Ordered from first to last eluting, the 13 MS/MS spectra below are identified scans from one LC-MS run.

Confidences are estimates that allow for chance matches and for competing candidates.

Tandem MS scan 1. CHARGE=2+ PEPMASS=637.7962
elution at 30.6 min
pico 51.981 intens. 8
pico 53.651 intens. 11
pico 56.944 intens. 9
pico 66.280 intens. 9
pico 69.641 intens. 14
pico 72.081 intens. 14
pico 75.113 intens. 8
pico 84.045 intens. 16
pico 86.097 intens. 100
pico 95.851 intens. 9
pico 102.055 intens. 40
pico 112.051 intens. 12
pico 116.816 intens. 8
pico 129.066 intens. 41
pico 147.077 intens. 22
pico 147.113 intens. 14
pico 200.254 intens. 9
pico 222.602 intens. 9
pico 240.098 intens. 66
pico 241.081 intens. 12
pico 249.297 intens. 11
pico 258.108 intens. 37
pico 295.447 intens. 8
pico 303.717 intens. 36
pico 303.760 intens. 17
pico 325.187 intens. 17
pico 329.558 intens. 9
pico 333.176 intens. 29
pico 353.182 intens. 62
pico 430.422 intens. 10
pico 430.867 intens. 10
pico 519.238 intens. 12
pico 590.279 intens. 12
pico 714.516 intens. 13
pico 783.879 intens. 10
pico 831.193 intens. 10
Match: EQLAENAADGEK (confidence 0.90)
PTMs: none | Theoretical neutral mass: 1273.5786 Da | Precursor error: -0.6 ppm | Intensity explained: 55% | Residues the ladder does not order: E1-Q2, L3-N6, A8-D9, G10-E11
Ion assignments:
mz,ion
147.113,y1
333.176,y3
519.238,y5
590.279,y6
258.108,b2
240.098,b2-18
241.081,b2-17
353.182,b3-18
102.055,a1
84.045,imm(E-18)
86.097,imm(L/I)

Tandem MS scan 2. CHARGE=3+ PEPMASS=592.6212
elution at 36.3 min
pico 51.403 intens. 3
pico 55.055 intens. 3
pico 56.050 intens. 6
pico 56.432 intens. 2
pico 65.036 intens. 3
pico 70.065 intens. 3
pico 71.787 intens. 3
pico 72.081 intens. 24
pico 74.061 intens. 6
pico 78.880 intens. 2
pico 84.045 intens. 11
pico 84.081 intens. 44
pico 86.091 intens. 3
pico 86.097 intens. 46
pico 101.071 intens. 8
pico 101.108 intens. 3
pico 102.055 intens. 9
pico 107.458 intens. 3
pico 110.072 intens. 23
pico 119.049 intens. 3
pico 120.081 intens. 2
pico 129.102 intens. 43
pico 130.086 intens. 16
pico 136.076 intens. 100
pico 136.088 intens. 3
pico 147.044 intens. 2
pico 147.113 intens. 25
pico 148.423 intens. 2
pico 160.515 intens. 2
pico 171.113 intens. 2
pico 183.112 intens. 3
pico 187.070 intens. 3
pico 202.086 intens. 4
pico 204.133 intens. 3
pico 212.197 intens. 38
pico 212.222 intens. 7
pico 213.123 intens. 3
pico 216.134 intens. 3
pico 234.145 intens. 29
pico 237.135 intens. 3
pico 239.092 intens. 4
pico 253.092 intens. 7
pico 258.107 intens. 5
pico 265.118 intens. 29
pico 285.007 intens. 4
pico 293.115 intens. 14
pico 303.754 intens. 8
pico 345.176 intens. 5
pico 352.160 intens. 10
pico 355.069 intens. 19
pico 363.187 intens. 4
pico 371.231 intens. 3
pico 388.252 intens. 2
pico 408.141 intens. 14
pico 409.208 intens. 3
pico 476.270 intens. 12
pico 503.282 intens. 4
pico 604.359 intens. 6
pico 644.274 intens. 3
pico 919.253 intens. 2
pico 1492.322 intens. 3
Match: YEDVHDGEQVKLESK (confidence 0.99)
PTMs: none | Theoretical neutral mass: 1774.8374 Da | Precursor error: +2.5 ppm | Intensity explained: 76% | Protein match: Phosphoglycerate kinase (pgk, A0A3F3H4C0) | Residues: 120-134 | Organism: Fructobacillus tropaeoli | Residues the ladder does not order: Y1-E2, V4-H5, D6-V10
Ion assignments:
mz,ion
147.113,y1
74.061,y1^2+
234.145,y2
363.187,y3
476.270,y4
604.359,y5
293.115,b2
408.141,b3
644.274,b5
129.102,y1-18
130.086,y1-17
216.134,y2-18
345.176,y3-18
265.118,a2
187.070,internal GE
237.135,internal VH
253.092,internal HD
258.107,internal EQ
352.160,internal DVH
371.231,internal KLE
72.081,imm(V)
84.045,imm(E-18)
84.081,imm(K-17)
86.097,imm(L/I)
101.071,imm(Q)
101.108,imm(K)
102.055,imm(E)
110.072,imm(H)
136.076,imm(Y)

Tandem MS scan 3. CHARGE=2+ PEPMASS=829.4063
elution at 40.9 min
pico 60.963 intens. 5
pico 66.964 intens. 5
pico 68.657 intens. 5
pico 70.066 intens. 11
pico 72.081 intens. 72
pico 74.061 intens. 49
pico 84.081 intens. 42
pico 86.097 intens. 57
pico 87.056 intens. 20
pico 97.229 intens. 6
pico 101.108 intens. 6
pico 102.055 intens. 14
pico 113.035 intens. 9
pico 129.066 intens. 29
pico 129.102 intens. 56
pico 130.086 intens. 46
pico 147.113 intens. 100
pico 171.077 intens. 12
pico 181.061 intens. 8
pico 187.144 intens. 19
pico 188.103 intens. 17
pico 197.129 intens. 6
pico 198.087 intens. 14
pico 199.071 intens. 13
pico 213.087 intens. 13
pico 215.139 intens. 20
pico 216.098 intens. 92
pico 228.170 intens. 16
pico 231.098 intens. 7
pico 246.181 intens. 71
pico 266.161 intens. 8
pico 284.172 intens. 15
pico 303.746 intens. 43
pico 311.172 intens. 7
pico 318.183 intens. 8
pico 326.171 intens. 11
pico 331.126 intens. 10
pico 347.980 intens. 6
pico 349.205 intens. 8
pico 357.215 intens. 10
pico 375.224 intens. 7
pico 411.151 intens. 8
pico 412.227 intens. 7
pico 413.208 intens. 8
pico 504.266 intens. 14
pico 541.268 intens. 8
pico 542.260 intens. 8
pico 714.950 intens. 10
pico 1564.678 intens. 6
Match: TNPDLLNRDDEEVK (confidence 0.90)
PTMs: none | Theoretical neutral mass: 1656.7955 Da | Precursor error: +1.5 ppm | Intensity explained: 73% | Protein match: DNA-directed RNA polymerase subunit beta (rpoB, A0A3F3HHE0) | Residues: 1173-1186 | Organism: Fructobacillus tropaeoli | Residues the ladder does not order: T1-N2, P3-D10
Ion assignments:
mz,ion
147.113,y1
246.181,y2
375.224,y3
504.266,y4
216.098,b2
129.102,y1-18
130.086,y1-17
228.170,y2-18
357.215,y3-18
198.087,b2-18
199.071,b2-17
411.151,b4-17
74.061,a1
188.103,a2
213.087,internal PD
326.171,internal PDL
70.066,imm(P)
72.081,imm(V)
84.081,imm(K-17)
86.097,imm(L/I)
87.056,imm(N)
101.108,imm(K)
102.055,imm(E)

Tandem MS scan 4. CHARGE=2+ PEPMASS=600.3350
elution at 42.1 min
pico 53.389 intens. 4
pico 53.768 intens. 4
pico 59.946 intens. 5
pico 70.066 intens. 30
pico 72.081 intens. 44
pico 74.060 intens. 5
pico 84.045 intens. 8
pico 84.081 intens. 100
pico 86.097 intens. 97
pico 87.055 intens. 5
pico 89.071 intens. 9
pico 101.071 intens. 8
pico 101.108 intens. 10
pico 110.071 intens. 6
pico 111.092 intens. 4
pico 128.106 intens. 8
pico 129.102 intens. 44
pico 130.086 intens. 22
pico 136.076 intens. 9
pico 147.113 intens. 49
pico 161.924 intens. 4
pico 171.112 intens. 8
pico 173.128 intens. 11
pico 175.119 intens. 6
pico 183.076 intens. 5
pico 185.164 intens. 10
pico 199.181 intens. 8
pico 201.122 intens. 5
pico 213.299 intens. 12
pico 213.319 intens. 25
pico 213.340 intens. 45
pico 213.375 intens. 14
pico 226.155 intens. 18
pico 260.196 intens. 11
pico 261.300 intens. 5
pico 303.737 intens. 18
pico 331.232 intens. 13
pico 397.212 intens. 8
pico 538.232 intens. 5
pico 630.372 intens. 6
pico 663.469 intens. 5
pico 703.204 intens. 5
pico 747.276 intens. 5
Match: KPTQDALDALK (confidence 0.99)
PTMs: none | Theoretical neutral mass: 1198.6558 Da | Precursor error: -0.3 ppm | Intensity explained: 58% | Protein match: Chaperone protein DnaK (dnaK, A0ABN9YJH5) | Residues: 534-544 | Organism: Fructobacillus tropaeoli | Residues the ladder does not order: K1-P2, T3-D5, A6-D8
Ion assignments:
mz,ion
147.113,y1
260.196,y2
331.232,y3
630.372,y6
226.155,b2
129.102,y1-18
130.086,y1-17
101.108,a1
70.066,imm(P)
74.060,imm(T)
84.045,imm(Q-17)
84.081,imm(K-17)
86.097,imm(L/I)
101.071,imm(Q)

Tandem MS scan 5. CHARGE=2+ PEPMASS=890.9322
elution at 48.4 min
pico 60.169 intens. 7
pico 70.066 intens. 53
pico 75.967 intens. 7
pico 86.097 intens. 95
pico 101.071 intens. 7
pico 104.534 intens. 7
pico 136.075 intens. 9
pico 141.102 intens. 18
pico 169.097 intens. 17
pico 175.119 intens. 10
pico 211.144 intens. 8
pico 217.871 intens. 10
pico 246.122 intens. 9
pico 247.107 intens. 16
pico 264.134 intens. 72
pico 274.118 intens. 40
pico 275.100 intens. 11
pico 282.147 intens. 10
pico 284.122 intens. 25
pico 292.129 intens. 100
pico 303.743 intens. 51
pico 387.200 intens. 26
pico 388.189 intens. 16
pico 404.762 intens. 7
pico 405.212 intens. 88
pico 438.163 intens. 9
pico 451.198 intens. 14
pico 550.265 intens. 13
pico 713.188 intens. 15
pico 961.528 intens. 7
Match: QYLPADGNSTLAVM(+15.99)ER (confidence 0.90)
PTMs: oxidation on M14 | Theoretical neutral mass: 1779.8461 Da | Precursor error: +2.1 ppm | Intensity explained: 80% | Protein match: Phosphoketolase (FTRO_0080320, A0A3F3H105) | Residues: 574-589 | Organism: Fructobacillus tropaeoli | Residues the ladder does not order: Q1-Y2, P4-A12, M14-E15
Ion assignments:
mz,ion
175.119,y1
451.198,y3
550.265,y4
292.129,b2
405.212,b3
274.118,b2-18
275.100,b2-17
387.200,b3-18
388.189,b3-17
101.071,a1
264.134,a2
141.102,internal PA-28
169.097,internal PA
211.144,internal LP
284.122,internal PAD
70.066,imm(P)
86.097,imm(L/I)
136.075,imm(Y)

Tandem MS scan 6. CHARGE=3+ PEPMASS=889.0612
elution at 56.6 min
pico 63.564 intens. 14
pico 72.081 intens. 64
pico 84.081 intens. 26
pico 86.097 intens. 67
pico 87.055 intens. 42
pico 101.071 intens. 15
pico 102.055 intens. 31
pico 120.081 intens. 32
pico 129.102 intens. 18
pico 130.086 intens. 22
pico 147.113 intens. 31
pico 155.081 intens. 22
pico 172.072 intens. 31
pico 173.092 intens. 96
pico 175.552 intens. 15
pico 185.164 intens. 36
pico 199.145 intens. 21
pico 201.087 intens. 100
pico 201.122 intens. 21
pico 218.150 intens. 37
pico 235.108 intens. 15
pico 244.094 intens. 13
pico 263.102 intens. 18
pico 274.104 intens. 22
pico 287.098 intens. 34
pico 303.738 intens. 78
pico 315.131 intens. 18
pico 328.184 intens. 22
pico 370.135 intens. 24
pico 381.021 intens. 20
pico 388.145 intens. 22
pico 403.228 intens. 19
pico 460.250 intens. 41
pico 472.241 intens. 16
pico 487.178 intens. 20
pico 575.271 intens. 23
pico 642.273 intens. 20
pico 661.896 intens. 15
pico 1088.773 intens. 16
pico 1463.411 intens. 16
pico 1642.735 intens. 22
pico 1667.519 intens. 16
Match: AENGDTVVIDFDGSVDGDHFDGGQAK (confidence 0.90)
PTMs: none | Theoretical neutral mass: 2664.1576 Da | Precursor error: +1.6 ppm | Intensity explained: 74% | Protein match: Trigger factor (tig, A0A3F3GZ32) | Residues: 161-186 | Organism: Fructobacillus tropaeoli | Residues the ladder does not order: A1-E2, G4-D5, T6-F20, G23-Q24
Ion assignments:
mz,ion
147.113,y1
218.150,y2
403.228,y4
460.250,y5
575.271,y6
201.087,b2
315.131,b3
487.178,b5
129.102,y1-18
130.086,y1-17
201.122,y2-17
173.092,a2
172.072,internal NG
199.145,internal VV
235.108,internal DF-28
244.094,internal EN
263.102,internal DF
274.104,internal GDT
287.098,internal NGD
328.184,internal VID
388.145,internal NGDT
72.081,imm(V)
84.081,imm(K-17)
86.097,imm(L/I)
87.055,imm(N)
101.071,imm(Q)
102.055,imm(E)
120.081,imm(F)

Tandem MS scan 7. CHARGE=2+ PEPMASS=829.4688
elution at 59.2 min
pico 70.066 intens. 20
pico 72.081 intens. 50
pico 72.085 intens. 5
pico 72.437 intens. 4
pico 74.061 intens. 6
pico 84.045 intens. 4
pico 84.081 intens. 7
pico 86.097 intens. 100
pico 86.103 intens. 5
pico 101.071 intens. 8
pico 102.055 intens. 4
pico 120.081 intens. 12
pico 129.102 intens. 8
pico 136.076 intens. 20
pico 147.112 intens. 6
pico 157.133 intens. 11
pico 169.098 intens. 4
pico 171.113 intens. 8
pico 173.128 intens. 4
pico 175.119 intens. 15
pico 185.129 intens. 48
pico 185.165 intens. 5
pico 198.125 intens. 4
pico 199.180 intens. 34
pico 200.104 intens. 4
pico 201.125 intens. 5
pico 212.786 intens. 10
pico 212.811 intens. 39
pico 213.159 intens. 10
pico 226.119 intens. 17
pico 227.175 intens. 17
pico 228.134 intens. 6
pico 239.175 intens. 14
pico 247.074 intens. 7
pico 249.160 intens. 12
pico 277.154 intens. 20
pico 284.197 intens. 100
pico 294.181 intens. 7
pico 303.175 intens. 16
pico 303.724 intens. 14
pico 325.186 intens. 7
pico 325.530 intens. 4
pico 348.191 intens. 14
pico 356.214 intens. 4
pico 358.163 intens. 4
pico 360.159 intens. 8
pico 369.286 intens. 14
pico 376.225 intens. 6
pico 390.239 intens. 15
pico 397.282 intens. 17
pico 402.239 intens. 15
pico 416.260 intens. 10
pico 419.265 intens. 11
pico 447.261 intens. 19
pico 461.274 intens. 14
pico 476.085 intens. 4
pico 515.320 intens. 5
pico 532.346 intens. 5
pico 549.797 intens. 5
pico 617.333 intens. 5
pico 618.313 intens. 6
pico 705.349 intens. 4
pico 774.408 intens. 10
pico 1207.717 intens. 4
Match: IAVLYPQVGVSDIQR (confidence 0.99)
PTMs: none | Theoretical neutral mass: 1656.9199 Da | Precursor error: +1.9 ppm | Intensity explained: 63% | Residues the ladder does not order: I1-A2, P6-V8, G9-V10, S11-D12
Ion assignments:
mz,ion
175.119,y1
303.175,y2
416.260,y3
618.313,y5
774.408,y7
549.797,y10^2+
185.129,b2
284.197,b3
397.282,b4
157.133,a2
369.286,a4
171.113,internal AV
185.165,internal VL-28
198.125,internal PQ-28
213.159,internal VL
226.119,internal PQ
228.134,internal QV
249.160,internal LY-28
277.154,internal LY
325.186,internal PQV
447.261,internal AVLY
70.066,imm(P)
72.081,imm(V)
84.045,imm(Q-17)
86.097,imm(L/I)
101.071,imm(Q)
136.076,imm(Y)

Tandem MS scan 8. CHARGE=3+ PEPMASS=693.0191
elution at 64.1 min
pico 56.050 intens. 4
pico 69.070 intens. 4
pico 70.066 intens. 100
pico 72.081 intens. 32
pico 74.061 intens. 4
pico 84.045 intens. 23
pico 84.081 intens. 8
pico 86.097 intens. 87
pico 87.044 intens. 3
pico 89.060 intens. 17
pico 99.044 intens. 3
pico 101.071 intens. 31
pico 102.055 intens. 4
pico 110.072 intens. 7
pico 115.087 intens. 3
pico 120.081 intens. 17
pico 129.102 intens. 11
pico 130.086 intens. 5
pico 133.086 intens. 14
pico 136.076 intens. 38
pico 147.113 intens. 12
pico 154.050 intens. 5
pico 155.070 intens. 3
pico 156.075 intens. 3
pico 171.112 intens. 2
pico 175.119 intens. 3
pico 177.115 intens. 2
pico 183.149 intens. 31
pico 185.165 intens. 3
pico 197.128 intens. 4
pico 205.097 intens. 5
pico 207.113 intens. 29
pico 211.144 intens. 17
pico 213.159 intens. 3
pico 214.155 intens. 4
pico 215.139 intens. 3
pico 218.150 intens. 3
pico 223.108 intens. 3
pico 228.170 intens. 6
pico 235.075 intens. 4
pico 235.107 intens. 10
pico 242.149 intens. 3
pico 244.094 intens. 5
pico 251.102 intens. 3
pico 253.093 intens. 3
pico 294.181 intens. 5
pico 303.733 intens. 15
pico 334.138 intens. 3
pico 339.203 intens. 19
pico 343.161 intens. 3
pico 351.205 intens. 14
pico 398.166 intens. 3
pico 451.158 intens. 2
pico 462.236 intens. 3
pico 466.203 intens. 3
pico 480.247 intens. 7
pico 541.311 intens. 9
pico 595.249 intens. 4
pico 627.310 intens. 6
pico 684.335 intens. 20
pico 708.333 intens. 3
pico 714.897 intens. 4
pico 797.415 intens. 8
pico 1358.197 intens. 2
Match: AYIEDHGGVPLQIGFEGFK (confidence 0.90)
PTMs: none | Theoretical neutral mass: 2076.0316 Da | Precursor error: +1.8 ppm | Intensity explained: 80% | Protein match: Methionine aminopeptidase (map, A0A3F3GYI9) | Residues: 46-64 | Organism: Fructobacillus tropaeoli | Residues the ladder does not order: A1-Y2, I3-Q12
Ion assignments:
mz,ion
147.113,y1
74.061,y1^2+
294.181,y2
351.205,y3
480.247,y4
627.310,y5
684.335,y6
797.415,y7
235.107,b2
129.102,y1-18
130.086,y1-17
462.236,y4-18
207.113,a2
171.112,internal IG
183.149,internal PL-28
197.128,internal VP
205.097,internal GF
211.144,internal PL
214.155,internal LQ-28
242.149,internal LQ
253.093,internal DH
334.138,internal GFE
339.203,internal PLQ
70.066,imm(P)
72.081,imm(V)
84.045,imm(E-18)
84.081,imm(K-17)
86.097,imm(L/I)
101.071,imm(Q)
102.055,imm(E)
110.072,imm(H)
120.081,imm(F)
136.076,imm(Y)

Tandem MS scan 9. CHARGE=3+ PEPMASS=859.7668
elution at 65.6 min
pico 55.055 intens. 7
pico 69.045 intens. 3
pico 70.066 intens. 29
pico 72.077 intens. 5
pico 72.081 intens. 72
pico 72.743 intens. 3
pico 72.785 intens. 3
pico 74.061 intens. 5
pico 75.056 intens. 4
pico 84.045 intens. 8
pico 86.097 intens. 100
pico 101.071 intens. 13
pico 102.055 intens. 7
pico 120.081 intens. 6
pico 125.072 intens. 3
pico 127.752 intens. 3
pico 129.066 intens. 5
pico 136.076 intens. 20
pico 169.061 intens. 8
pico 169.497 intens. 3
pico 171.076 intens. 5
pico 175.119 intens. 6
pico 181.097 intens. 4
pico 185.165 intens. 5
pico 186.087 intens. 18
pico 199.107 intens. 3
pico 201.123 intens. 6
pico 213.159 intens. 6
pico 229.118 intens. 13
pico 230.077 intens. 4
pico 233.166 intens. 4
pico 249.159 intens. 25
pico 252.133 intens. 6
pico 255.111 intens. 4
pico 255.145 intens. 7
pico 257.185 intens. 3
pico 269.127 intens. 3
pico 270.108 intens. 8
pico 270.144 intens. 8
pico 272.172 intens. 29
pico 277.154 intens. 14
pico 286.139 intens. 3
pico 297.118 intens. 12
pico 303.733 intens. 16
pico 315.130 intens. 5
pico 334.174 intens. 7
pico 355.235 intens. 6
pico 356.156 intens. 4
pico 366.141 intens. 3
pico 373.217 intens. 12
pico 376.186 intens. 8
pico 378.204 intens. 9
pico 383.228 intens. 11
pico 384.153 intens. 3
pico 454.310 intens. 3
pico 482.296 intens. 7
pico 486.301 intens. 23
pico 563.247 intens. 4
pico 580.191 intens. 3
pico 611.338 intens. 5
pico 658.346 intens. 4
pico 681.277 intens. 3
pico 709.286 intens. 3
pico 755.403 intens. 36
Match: LYGYDNLPTALVEGQSTPGDLTPR (confidence 0.90)
PTMs: none | Theoretical neutral mass: 2576.2758 Da | Precursor error: +1.1 ppm | Intensity explained: 82% | Protein match: Phenylalanine--tRNA ligase beta subunit (pheT, A0A3F3H4E8) | Residues: 486-509 | Organism: Fructobacillus tropaeoli | Residues the ladder does not order: L1-Y2, Y4-T17, G19-D20
Ion assignments:
mz,ion
175.119,y1
272.172,y2
373.217,y3
486.301,y4
658.346,y6
755.403,y7
378.204,y7^2+
277.154,b2
334.174,b3
255.145,y2-17
709.286,b6-17
249.159,a2
181.097,internal PT-18
185.165,internal LV-28
186.087,internal GQ
199.107,internal PT
201.123,internal VE-28
213.159,internal LV
229.118,internal VE
230.077,internal DN
252.133,internal PTA-18
270.108,internal PGD
270.144,internal PTA
286.139,internal VEG
297.118,internal EGQ-18
315.130,internal EGQ
383.228,internal LPTA
384.153,internal YGY
482.296,internal PTALV
611.338,internal PTALVE
70.066,imm(P)
72.081,imm(V)
74.061,imm(T)
84.045,imm(E-18)
86.097,imm(L/I)
101.071,imm(Q)
102.055,imm(E)
136.076,imm(Y)

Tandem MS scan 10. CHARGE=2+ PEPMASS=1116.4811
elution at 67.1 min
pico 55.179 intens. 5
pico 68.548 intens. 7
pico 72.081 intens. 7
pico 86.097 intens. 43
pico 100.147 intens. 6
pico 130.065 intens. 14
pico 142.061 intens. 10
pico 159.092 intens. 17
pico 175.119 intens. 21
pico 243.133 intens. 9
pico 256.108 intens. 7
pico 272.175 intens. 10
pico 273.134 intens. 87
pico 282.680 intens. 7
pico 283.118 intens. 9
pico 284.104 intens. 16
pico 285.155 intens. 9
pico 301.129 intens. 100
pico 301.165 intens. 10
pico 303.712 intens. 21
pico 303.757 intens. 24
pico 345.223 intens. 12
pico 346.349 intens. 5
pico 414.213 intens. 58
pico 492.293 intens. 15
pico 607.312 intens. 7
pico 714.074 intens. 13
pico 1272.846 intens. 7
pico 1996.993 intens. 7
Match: NWIESDEYSGPDMTDFGLR (confidence 0.90)
PTMs: none | Theoretical neutral mass: 2230.9477 Da | Precursor error: -0.0 ppm | Intensity explained: 69% | Protein match: Thymidylate synthase (thyA, A0A3F3HFF1) | Residues: 91-109 | Organism: Fructobacillus tropaeoli | Residues the ladder does not order: N1-W2, E4-D15, G17-L18
Ion assignments:
mz,ion
175.119,y1
345.223,y3
492.293,y4
301.129,b2
414.213,b3
283.118,b2-18
284.104,b2-17
273.134,a2
243.133,internal IE
86.097,imm(L/I)
159.092,imm(W)

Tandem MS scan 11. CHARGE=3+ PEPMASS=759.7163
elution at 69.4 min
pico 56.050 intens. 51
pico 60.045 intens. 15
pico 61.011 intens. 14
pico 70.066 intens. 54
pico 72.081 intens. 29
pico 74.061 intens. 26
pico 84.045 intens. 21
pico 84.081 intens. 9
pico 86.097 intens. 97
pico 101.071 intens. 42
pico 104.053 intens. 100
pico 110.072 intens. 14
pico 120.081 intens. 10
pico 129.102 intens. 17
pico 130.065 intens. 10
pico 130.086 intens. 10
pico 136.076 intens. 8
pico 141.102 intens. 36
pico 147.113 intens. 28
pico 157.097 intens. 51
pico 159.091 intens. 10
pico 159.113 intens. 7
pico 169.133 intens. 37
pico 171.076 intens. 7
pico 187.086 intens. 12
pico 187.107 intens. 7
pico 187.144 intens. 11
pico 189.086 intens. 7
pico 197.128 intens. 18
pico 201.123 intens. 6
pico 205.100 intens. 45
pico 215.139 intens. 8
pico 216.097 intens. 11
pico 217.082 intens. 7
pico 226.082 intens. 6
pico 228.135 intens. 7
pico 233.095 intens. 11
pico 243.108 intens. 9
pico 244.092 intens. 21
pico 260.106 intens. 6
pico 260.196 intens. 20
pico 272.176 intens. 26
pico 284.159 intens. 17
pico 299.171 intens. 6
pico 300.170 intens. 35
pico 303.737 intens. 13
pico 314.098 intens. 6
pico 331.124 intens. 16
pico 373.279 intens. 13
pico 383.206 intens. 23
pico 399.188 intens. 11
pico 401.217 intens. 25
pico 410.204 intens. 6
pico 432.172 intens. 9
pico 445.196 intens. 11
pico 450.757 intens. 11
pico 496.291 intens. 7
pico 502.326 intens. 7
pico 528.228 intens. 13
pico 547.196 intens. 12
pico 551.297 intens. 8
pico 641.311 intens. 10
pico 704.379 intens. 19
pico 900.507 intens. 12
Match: LWTISVDTSQDMPVSDEILK (confidence 0.90)
PTMs: none | Theoretical neutral mass: 2276.1246 Da | Precursor error: +1.1 ppm | Intensity explained: 72% | Protein match: Isoleucine--tRNA ligase (ileS, A0A3F3H804) | Residues: 622-641 | Organism: Fructobacillus tropaeoli | Residues the ladder does not order: L1-W2, I4-M12, P13-V14, S15-D16
Ion assignments:
mz,ion
147.113,y1
74.061,y1^2+
260.196,y2
373.279,y3
187.144,y3^2+
502.326,y4
704.379,y6
900.507,y8
450.757,y8^2+
300.170,b2
401.217,b3
129.102,y1-18
130.086,y1-17
383.206,b3-18
496.291,b4-18
272.176,a2
159.113,internal SV-28
169.133,internal PV-28
171.076,internal TS-18
187.107,internal SV
189.086,internal TS
197.128,internal PV
201.123,internal IS
215.139,internal TI
216.097,internal SQ
217.082,internal DT
244.092,internal QD
284.159,internal PVS
331.124,internal SQD
399.188,internal PVSD
432.172,internal DTSQ
445.196,internal SDEI
528.228,internal PVSDE
641.311,internal PVSDEI
60.045,imm(S)
70.066,imm(P)
72.081,imm(V)
84.045,imm(E-18)
84.081,imm(K-17)
86.097,imm(L/I)
101.071,imm(Q)
104.053,imm(M)
159.091,imm(W)

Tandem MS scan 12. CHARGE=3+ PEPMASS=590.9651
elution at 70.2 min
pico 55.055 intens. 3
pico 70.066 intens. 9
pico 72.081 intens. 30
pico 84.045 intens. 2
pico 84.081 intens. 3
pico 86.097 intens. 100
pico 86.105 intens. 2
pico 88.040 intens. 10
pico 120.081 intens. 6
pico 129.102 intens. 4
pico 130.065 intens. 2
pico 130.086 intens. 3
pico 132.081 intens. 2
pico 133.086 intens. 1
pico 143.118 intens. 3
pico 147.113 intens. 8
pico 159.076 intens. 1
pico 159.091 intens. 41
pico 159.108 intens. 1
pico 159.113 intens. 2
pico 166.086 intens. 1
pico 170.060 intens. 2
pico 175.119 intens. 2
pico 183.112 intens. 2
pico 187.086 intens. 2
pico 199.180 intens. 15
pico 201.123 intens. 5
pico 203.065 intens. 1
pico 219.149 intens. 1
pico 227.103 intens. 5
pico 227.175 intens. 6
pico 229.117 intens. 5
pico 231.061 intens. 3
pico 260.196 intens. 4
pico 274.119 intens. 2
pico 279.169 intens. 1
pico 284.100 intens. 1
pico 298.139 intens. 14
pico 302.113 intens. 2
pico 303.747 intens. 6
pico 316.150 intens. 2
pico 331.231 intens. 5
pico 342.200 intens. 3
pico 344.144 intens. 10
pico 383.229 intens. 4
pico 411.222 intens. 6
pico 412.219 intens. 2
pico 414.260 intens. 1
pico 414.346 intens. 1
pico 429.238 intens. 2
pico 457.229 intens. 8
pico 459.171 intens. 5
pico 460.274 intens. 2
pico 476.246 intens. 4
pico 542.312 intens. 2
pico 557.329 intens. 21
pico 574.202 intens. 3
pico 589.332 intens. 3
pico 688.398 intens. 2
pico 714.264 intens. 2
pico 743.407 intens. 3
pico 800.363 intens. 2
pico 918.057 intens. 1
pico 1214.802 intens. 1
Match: LIDDLDDLDWPEAIK (confidence 0.99)
PTMs: none | Theoretical neutral mass: 1769.8723 Da | Precursor error: +0.6 ppm | Intensity explained: 75% | Protein match: Leucine--tRNA ligase (leuS, A0ABN9YPF6) | Residues: 204-218 | Organism: Fructobacillus tropaeoli | Residues the ladder does not order: L5-D7, L8-D9
Ion assignments:
mz,ion
147.113,y1
260.196,y2
331.231,y3
460.274,y4
557.329,y5
279.169,y5^2+
743.407,y6
227.175,b2
342.200,b3
457.229,b4
800.363,b7
129.102,y1-18
130.086,y1-17
199.180,a2
201.123,internal ID-28
203.065,internal DD-28
227.103,internal PE
229.117,internal ID
231.061,internal DD
274.119,internal DW-28
298.139,internal PEA
302.113,internal DW
344.144,internal IDD
411.222,internal PEAI
459.171,internal DDLD
70.066,imm(P)
84.045,imm(E-18)
84.081,imm(K-17)
86.097,imm(L/I)
88.040,imm(D)
159.091,imm(W)

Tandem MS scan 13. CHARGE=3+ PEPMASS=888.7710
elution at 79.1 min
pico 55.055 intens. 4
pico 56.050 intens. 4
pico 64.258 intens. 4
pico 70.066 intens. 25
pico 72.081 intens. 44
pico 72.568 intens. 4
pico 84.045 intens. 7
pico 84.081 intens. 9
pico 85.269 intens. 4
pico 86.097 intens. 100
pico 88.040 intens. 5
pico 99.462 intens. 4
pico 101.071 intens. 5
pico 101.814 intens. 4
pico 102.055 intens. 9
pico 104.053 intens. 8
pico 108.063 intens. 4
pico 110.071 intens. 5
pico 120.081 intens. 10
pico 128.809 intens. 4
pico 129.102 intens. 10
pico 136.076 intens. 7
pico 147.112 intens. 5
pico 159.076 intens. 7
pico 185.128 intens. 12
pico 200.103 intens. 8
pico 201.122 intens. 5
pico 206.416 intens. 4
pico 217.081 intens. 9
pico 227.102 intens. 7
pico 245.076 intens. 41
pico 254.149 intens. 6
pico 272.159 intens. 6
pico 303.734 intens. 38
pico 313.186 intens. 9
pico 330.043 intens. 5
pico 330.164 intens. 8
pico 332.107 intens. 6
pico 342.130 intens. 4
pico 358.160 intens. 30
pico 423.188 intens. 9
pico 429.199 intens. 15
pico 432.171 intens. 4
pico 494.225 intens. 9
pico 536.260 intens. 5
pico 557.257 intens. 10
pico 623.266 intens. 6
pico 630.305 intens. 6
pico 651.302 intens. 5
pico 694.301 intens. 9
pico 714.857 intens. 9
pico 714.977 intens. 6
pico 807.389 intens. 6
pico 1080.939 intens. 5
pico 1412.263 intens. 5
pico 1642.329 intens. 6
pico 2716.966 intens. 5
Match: DEIAQIASISAASDEVGSLIAEAM(+15.99)EK (confidence 0.90)
PTMs: oxidation on M24 | Theoretical neutral mass: 2663.2848 Da | Precursor error: +2.4 ppm | Intensity explained: 69% | Protein match: Chaperonin GroEL (groEL, A0A3F3GZF0) | Residues: 141-166 | Organism: Fructobacillus tropaeoli | Residues the ladder does not order: D1-E2, I6-L19, M24-E25
Ion assignments:
mz,ion
147.112,y1
423.188,y3
494.225,y4
623.266,y5
694.301,y6
807.389,y7
245.076,b2
358.160,b3
429.199,b4
557.257,b5
129.102,y1-18
630.305,y6-64
88.040,a1
217.081,a2
330.164,a3
159.076,internal AS
185.128,internal IA
200.103,internal AQ
201.122,internal SI
254.149,internal IAS-18
272.159,internal IAS
313.186,internal IAQ
332.107,internal SDE
72.081,imm(V)
84.045,imm(E-18)
84.081,imm(K-17)
86.097,imm(L/I)
101.071,imm(Q)
102.055,imm(E)
104.053,imm(M)

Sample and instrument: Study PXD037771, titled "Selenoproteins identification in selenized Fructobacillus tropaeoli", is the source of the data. Species of origin: Fructobacillus tropaeoli. Digestion enzyme: trypsin. The fragmentation method was HCD, and the measurements were made on Q Exactive HF.